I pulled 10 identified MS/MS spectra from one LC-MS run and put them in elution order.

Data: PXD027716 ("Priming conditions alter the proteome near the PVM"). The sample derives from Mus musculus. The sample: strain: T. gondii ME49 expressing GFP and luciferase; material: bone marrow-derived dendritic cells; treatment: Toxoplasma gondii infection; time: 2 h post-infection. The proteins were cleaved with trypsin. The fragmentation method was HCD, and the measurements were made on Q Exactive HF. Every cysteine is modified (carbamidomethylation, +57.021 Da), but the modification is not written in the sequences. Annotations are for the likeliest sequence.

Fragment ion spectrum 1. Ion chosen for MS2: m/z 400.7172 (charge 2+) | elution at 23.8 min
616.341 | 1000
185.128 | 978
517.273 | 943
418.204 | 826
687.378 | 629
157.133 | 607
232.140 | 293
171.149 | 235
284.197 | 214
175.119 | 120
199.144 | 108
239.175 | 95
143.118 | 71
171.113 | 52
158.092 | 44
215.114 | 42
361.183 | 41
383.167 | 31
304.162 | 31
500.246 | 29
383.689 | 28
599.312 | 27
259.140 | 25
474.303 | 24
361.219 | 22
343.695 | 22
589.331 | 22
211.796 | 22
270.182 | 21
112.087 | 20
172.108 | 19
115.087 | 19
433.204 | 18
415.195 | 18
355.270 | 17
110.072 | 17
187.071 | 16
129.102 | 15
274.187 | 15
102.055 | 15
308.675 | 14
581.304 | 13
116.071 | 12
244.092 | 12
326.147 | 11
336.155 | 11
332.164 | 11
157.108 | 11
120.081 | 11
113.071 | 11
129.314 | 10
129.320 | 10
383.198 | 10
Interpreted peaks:
immonium R-NH3 112.09
y(1)-H2O 157.11
y(1)-NH3 158.09
y(1) 175.12
y(2) 274.19
y(6)++ 343.70
y(3) 361.22
y(4) 474.30
y(5) 589.33
What it could be:
1. NPDLSVR 90%

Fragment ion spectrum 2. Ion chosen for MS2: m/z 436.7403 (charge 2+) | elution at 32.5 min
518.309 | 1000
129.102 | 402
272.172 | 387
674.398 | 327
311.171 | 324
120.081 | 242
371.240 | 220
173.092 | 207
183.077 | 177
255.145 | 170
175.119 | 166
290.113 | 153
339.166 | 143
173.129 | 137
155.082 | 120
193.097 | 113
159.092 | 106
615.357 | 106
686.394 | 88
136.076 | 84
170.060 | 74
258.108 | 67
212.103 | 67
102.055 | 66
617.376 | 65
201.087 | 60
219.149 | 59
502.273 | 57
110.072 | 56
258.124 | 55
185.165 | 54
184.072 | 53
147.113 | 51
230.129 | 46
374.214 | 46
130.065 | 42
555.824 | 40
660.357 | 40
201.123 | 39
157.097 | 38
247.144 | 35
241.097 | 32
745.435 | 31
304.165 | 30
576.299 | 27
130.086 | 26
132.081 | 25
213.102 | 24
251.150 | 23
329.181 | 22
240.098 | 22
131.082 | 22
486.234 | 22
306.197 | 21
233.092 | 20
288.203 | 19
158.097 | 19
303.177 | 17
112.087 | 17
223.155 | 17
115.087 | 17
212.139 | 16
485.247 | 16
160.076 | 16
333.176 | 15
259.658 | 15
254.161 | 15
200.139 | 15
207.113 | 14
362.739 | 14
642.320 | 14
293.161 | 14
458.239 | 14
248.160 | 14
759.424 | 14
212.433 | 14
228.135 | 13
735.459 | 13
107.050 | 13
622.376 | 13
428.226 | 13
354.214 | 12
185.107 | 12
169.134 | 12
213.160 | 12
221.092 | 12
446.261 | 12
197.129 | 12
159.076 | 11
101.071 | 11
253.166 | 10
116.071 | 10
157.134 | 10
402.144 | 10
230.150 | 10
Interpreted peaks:
immonium Q 101.07
immonium R-NH3 112.09
immonium W 159.09
y(1) 175.12
a(2) 230.13
b(2) 258.12
y(3) 303.18
y(4) 374.21
p-NH3++ 428.23
y(5)-NH3 485.25
y(5) 502.27
y(6) 615.36
y(7) 686.39
What it could be:
1. WALQAGAR 90%

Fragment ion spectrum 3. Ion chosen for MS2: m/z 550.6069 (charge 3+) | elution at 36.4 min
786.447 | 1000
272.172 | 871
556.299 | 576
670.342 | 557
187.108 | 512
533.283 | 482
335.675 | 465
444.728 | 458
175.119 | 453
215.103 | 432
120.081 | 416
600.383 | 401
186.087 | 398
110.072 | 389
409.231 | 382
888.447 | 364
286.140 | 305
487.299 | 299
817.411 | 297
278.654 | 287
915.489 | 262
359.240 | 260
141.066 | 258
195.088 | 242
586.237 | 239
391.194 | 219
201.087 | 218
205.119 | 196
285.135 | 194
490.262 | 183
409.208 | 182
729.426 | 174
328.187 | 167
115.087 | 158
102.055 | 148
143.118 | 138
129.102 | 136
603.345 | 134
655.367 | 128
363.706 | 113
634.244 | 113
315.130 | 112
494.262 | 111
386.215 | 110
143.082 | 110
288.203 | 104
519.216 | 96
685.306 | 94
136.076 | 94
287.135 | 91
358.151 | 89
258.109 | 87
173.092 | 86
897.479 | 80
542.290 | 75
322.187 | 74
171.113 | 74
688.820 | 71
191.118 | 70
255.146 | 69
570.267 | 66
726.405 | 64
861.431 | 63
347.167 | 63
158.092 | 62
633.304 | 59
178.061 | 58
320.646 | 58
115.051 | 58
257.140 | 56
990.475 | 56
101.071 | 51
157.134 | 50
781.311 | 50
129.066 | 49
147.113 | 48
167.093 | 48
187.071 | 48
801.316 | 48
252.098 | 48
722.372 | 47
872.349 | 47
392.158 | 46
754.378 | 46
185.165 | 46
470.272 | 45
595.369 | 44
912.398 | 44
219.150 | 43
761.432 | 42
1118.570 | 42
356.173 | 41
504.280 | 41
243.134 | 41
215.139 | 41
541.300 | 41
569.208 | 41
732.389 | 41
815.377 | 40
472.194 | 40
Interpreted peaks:
immonium E 102.06
a(2) 115.09
b(2) 143.08
y(1)-NH3 158.09
y(1) 175.12
y(2)-NH3 287.14
y(3) 391.19
y(4) 490.26
y(5) 603.35
y(10)++ 633.30
y(11)-H2O++ 688.82
y(6) 732.39
y(7) 861.43
y(8) 990.48
y(9) 1118.57
What it could be:
1. AALEM(ox)KEEELVSER 90%
Another precursor seems to contribute: GGAEGELQALR (2+), giving b(2) 115.05, b(3) 186.09, y(2) 288.20, b(4) 315.13, y(3) 359.24, y(4) 487.30, y(5) 600.38, y(6) 729.43, y(7) 786.45, y(8) 915.49

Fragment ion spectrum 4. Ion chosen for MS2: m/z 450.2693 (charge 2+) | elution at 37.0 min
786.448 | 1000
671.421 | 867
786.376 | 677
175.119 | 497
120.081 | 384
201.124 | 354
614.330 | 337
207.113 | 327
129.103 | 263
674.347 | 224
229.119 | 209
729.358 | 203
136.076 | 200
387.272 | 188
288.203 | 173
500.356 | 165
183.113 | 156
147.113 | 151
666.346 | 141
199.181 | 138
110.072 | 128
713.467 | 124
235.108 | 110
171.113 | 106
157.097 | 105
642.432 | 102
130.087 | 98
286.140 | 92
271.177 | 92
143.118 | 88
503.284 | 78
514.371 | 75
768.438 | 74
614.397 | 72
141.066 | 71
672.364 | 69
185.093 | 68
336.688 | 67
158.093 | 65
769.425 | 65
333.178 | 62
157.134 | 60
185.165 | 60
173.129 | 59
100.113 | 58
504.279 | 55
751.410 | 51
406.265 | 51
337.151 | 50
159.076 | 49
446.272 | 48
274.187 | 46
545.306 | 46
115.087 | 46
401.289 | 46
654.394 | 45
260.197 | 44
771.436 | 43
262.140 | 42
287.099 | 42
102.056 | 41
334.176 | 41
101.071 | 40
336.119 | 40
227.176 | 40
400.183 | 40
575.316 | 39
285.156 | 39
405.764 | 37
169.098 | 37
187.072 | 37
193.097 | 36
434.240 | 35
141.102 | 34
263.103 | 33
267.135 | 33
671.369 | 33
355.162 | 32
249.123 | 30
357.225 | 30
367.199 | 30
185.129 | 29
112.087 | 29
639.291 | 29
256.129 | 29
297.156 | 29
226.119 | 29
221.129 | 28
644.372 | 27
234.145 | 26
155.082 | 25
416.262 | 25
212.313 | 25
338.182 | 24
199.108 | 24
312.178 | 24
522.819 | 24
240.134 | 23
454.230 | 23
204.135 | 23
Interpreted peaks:
immonium E 102.06
immonium R-NH3 112.09
y(1)-NH3 158.09
y(1) 175.12
y(6)++ 336.69
y(4) 446.27
y(5) 575.32
y(6) 672.36
y(7) 771.44
What it could be:
1. KVPESLAR 85%
2. none of these 15%
Another precursor seems to contribute: IDGNLVIR (2+), giving b(2) 229.12, b(3) 286.14, y(2) 288.20, y(3) 387.27, b(4) 400.18, y(4) 500.36, y(5) 614.40, y(6) 671.42, y(7) 786.45

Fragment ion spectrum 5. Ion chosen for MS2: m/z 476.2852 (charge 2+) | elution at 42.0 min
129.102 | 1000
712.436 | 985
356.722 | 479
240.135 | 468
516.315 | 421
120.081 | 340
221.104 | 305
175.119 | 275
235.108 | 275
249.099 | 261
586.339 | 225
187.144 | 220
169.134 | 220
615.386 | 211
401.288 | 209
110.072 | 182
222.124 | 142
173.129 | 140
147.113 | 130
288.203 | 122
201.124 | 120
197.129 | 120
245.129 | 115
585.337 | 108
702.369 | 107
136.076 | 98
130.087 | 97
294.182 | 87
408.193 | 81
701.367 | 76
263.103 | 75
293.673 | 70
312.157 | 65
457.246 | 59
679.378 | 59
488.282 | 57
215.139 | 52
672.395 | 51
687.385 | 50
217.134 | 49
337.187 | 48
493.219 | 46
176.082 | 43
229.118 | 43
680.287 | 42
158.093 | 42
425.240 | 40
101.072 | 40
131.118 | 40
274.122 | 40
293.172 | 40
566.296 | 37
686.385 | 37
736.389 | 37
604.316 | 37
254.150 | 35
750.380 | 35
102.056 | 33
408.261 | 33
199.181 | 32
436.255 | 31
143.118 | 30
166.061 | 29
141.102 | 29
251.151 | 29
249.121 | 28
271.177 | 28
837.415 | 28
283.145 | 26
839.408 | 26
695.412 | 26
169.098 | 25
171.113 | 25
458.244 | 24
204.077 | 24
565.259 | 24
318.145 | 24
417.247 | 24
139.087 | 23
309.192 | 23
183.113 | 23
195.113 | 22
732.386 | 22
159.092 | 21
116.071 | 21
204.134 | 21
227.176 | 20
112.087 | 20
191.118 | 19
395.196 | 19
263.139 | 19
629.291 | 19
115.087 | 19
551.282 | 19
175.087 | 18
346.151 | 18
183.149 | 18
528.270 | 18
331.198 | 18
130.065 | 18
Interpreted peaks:
immonium Q 101.07
immonium R-NH3 112.09
y(1)-NH3 158.09
y(1) 175.12
b(2)-H2O 222.12
b(2) 240.14
y(2)-NH3 271.18
y(2) 288.20
a(3) 309.19
int(PVD) 312.16
b(3) 337.19
y(6)++ 356.72
y(3) 401.29
a(4) 408.26
int(PVDL) 425.24
b(4) 436.26
y(4) 516.32
b(5) 551.28
y(5) 615.39
y(6)-NH3 695.41
y(6) 712.44
What it could be:
1. (pyro)-QKPVDLLR 99%
Another precursor seems to contribute: DFTPAELR (2+), giving b(2) 263.10, y(3) 417.25, y(4) 488.28, y(5) 585.34, y(6) 686.39

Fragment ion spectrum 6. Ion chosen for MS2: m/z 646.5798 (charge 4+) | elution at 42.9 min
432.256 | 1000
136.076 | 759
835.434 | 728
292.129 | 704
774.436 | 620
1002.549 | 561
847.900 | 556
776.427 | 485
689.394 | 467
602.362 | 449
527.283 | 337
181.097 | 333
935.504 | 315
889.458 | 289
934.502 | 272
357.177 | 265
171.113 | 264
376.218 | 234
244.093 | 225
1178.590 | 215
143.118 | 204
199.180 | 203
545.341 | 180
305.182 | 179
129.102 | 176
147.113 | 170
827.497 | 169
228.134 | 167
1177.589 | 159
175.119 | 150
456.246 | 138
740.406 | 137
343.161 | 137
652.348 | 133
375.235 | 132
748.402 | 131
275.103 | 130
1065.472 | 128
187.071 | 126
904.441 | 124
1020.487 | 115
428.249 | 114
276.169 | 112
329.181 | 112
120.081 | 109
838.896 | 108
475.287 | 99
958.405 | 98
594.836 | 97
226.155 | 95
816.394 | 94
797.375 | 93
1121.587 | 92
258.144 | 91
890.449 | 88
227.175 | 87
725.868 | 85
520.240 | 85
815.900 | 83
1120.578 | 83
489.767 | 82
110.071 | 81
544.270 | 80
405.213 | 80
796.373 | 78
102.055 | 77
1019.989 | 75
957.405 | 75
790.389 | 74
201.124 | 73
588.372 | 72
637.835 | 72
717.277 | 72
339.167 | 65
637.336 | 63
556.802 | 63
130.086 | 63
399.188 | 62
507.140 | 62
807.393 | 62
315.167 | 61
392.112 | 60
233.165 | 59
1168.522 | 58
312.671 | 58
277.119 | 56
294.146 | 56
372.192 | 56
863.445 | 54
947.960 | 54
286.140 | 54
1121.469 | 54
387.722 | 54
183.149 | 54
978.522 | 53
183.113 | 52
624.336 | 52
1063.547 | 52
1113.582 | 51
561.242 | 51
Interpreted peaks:
immonium E 102.06
y(1) 175.12
b(2) 226.16
int(SGL) 258.14
y(2) 276.17
b(6)++ 312.67
int(SGLG) 315.17
y(3) 375.24
int(DM(ox)E) 392.11
int(PTEA) 399.19
a(4) 428.25
y(4) 432.26
b(4) 456.25
b(9)++ 489.77
int(DM(ox)ED) 507.14
b(5) 527.28
y(5) 545.34
b(11)++ 594.84
y(6) 602.36
b(6) 624.34
b(12)++ 652.35
y(7) 689.39
int(PLDM(ox)ED) 717.28
b(13)++ 725.87
y(8) 776.43
b(14)++ 790.39
b(15)-H2O++ 838.90
b(15)++ 847.90
b(16)++ 904.44
b(17)++ 947.96
b(9) 978.52
b(19)++ 1019.99
b(19)++ iso1 1020.49
What it could be:
1. KPTEAPPKEPLDM(ox)EDLSSGLGVTR 99%
Another precursor seems to contribute: LGGEVSCLVAGTK (2+), giving y(1) 147.11, b(2) 171.11, b(3) 228.13, y(3) 305.18, b(4) 357.18, y(4) 376.22, y(5) 475.29, y(6) 588.37, y(7) 748.40, b(8) 816.39, y(8) 835.43, y(9) 934.50, y(10) 1063.55, y(12) 1177.59

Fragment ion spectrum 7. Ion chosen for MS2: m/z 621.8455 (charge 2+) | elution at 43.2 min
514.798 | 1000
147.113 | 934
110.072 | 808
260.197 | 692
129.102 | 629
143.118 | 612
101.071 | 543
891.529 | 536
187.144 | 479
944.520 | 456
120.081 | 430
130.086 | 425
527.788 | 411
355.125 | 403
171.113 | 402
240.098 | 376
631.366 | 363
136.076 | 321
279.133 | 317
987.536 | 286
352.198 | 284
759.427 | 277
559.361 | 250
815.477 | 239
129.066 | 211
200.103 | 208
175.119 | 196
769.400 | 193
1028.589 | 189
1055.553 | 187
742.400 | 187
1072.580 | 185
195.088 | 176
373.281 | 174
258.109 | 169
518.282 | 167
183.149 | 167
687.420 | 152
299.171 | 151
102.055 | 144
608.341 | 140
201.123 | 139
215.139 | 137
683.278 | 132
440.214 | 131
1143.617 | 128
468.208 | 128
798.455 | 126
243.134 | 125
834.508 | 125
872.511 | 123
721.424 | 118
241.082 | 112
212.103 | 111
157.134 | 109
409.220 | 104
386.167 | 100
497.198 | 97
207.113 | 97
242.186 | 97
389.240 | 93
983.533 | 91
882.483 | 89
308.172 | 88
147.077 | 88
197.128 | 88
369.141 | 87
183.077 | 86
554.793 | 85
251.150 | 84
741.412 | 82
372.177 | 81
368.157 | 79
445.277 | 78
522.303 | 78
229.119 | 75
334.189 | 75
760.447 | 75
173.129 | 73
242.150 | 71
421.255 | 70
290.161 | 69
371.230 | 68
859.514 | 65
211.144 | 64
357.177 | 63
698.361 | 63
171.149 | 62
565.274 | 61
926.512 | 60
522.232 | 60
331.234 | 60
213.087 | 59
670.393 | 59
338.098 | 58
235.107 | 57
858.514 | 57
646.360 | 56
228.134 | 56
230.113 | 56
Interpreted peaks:
immonium Q 101.07
immonium E 102.06
y(1)-H2O 129.10
y(1)-NH3 130.09
a(2) 143.12
y(1) 147.11
b(2) 171.11
y(2)-H2O 242.19
y(2) 260.20
b(3) 299.17
int(QEQ-H2O) 368.16
y(3) 373.28
int(QEQ) 386.17
y(8)-H2O++ 527.79
y(4) 559.36
y(5)-NH3 670.39
y(5) 687.42
y(6)-NH3 798.46
y(6) 815.48
y(7)-H2O 926.51
y(7) 944.52
y(8)-NH3 1055.55
y(8) 1072.58
y(9) 1143.62
What it could be:
1. VAQEQQWILK 99%
Another precursor seems to contribute: EQDLQLEELK (2+), giving b(2) 258.11, y(3) 389.24, y(4) 518.28, y(5) 631.37, y(6) 759.43, y(7) 872.51, y(8) 987.54

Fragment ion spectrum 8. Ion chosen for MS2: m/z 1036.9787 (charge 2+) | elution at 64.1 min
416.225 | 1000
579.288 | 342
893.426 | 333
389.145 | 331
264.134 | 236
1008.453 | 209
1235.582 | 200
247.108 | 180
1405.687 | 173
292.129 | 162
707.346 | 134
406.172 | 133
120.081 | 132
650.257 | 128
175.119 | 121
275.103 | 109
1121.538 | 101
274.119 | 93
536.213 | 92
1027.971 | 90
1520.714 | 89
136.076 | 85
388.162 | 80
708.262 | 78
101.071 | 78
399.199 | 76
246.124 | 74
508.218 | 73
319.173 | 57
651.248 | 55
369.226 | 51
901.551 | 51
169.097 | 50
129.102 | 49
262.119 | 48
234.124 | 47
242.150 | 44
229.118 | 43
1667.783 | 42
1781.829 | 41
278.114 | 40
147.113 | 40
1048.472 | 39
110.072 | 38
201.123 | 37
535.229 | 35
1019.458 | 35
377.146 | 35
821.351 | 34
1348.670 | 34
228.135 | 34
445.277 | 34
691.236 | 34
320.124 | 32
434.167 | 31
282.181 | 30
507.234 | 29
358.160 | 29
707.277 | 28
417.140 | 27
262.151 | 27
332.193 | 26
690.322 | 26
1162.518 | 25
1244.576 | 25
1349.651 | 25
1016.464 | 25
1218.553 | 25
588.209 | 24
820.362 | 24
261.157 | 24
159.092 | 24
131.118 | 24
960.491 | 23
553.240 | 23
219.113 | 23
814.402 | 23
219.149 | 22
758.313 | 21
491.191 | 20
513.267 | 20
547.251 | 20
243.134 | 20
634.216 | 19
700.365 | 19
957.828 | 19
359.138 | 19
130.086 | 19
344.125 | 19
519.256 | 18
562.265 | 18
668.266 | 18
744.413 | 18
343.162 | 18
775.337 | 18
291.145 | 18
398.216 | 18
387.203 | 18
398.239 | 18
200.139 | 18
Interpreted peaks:
a(1) 101.07
immonium F 120.08
immonium Y 136.08
immonium W 159.09
y(1) 175.12
int(LN-CO) 200.14
int(LD-CO) 201.12
int(LN) 228.14
int(LD) 229.12
int(NF-CO) 234.12
int(NF) 262.12
y(2) 262.15
a(2) 264.13
b(2)-H2O 274.12
b(2)-NH3 275.10
int(YN) 278.11
b(2) 292.13
y(3) 319.17
int(FDG) 320.12
int(NLD) 343.16
int(NFD) 377.15
b(3)-H2O 388.16
b(3)-NH3 389.15
y(4)-H2O 398.22
int(GLNL) 398.24
y(4)-NH3 399.20
b(3) 406.17
y(4) 416.23
int(NFDG) 434.17
b(4)-H2O 535.23
b(4)-NH3 536.21
b(4) 553.24
y(5)-NH3 562.27
y(5) 579.29
b(5)-H2O 650.26
b(5) 668.27
y(6)-NH3 690.32
b(6)-H2O 707.28
y(6) 707.35
b(6)-NH3 708.26
b(7)-H2O 820.36
b(7)-NH3 821.35
y(7) 893.43
y(8) 1008.45
p-H2O++ 1027.97
b(9)-NH3 1048.47
y(9) 1121.54
b(10)-H2O 1162.52
y(10)-NH3 1218.55
y(10) 1235.58
y(11) 1348.67
y(12) 1405.69
y(13) 1520.71
y(14) 1667.78
y(15) 1781.83
What it could be:
1. QYNFDGLNLDWQYPGSR 99%
Another precursor seems to contribute: VFPALSTLDLSDNPELGER (2+), giving y(6) 700.37, y(7) 814.40, y(9) 1016.46, y(11) 1244.58

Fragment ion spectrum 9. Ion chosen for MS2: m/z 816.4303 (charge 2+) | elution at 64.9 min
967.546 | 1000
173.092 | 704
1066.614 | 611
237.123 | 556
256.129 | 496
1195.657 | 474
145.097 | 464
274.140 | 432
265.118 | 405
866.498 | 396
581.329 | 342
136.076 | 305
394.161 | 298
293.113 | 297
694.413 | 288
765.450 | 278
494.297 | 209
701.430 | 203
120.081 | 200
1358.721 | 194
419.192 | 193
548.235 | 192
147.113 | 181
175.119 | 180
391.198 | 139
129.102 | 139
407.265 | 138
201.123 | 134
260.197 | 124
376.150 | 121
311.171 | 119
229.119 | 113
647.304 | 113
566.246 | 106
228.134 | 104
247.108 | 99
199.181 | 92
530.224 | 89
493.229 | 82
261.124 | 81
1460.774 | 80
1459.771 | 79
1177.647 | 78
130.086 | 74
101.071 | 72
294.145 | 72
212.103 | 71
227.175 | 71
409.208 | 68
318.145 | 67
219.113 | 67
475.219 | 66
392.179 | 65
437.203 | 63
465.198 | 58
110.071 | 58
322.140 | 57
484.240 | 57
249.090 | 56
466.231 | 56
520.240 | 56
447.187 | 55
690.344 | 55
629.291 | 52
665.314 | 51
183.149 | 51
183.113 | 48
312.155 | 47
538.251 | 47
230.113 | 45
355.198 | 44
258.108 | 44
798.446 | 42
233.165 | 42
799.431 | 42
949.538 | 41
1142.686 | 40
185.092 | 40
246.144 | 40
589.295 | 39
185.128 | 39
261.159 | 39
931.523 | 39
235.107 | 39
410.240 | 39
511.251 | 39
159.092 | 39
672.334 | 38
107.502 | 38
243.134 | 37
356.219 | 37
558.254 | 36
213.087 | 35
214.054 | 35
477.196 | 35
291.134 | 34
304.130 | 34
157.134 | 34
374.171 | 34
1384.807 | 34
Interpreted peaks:
immonium F 120.08
y(1)-H2O 129.10
y(1)-NH3 130.09
immonium Y 136.08
a(2) 145.10
y(1) 147.11
int(AL-CO) 157.13
b(2) 173.09
int(VT-H2O) 183.11
int(AL) 185.13
int(VT) 201.12
int(EV) 229.12
int(FL-CO) 233.17
int(SF) 235.11
int(TY-CO) 237.12
a(3) 246.14
int(TY-H2O) 247.11
b(3)-H2O 256.13
y(2) 260.20
int(FL) 261.16
int(TY) 265.12
b(3) 274.14
int(YE) 293.11
int(SSF-H2O) 304.13
int(SSF) 322.14
int(YEV-H2O) 374.17
int(TYE-H2O) 376.15
int(YEV) 392.18
int(TYE) 394.16
y(3) 407.27
a(4) 409.21
b(4)-H2O 419.19
b(4) 437.20
int(ATYE) 465.20
int(TYEV) 493.23
y(4) 494.30
a(5) 538.25
b(5)-H2O 548.24
b(5) 566.25
y(5) 581.33
b(6)-H2O 647.30
b(6) 665.31
y(6) 694.41
y(7) 765.45
y(8) 866.50
y(9)-H2O 949.54
y(9) 967.55
y(10) 1066.61
y(11)-H2O 1177.65
y(11) 1195.66
y(12) 1358.72
y(13) 1459.77
y(13) iso1 1460.77
What it could be:
1. TATYEVTTALSSFLK 99%

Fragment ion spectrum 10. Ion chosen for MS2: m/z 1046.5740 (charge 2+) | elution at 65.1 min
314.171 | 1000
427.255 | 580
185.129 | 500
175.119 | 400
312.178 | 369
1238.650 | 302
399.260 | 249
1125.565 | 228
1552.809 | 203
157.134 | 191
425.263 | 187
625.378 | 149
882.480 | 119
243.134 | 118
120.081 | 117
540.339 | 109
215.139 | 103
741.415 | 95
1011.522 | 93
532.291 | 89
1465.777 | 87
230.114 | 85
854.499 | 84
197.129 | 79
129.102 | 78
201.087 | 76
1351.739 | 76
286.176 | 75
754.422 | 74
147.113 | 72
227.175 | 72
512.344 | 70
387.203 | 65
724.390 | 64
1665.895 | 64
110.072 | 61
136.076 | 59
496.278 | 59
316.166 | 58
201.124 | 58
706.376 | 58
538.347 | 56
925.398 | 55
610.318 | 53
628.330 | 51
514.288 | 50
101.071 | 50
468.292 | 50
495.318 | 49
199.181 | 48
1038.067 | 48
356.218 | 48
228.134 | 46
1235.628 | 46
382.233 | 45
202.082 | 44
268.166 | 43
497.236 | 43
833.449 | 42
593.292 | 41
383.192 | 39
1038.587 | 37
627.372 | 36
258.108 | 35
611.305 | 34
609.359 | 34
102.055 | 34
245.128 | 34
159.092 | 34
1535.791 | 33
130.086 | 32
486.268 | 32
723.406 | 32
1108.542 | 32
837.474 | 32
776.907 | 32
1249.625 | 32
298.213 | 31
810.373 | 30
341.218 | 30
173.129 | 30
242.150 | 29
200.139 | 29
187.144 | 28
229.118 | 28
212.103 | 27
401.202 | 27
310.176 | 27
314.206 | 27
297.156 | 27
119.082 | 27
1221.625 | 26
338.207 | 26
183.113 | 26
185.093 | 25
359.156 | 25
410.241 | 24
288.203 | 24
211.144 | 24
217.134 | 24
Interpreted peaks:
immonium Q 101.07
immonium E 102.06
immonium H 110.07
a(2) 157.13
int(IS-CO) 173.13
y(1) 175.12
int(IS-H2O) 183.11
b(2) 185.13
int(II-CO) 199.18
int(NI-CO) 200.14
int(AE) 201.09
int(IS) 201.12
int(SN) 202.08
int(EI-CO) 215.14
int(II) 227.18
int(NI) 228.13
int(EQ-CO) 230.11
int(EI) 243.13
int(EQ) 258.11
a(3) 286.18
y(2) 312.18
b(3) 314.17
int(IIS) 314.21
int(EII-H2O) 338.21
int(NIL) 341.22
int(EII) 356.22
a(4) 399.26
y(3) 425.26
b(4) 427.26
a(5) 512.34
y(4) 538.35
b(5) 540.34
b(6)-H2O 609.36
y(5) 625.38
b(6) 627.37
b(7)-H2O 723.41
b(7)-NH3 724.39
b(7) 741.42
y(6) 754.42
y(13)++ 776.91
y(14)++ 833.45
b(8)-NH3 837.47
b(8) 854.50
y(7) 882.48
y(8) 1011.52
p-NH3++ 1038.07
y(9)-NH3 1108.54
y(9) 1125.57
y(10)-NH3 1221.63
y(10) 1238.65
y(11) 1351.74
y(12) 1465.78
y(13)-NH3 1535.79
y(13) 1552.81
y(14) 1665.90
What it could be:
1. LAEIISNILNEQESLIHR 99%